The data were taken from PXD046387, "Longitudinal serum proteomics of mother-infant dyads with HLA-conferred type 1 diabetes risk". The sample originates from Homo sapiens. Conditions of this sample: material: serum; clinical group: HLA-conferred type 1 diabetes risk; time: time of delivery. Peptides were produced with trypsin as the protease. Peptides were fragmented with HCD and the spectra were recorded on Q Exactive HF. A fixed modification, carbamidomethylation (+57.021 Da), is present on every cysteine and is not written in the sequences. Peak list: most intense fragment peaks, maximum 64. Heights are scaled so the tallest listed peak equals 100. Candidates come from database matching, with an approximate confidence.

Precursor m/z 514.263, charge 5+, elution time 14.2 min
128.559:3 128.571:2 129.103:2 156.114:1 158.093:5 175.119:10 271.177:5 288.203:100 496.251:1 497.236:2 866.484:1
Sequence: none found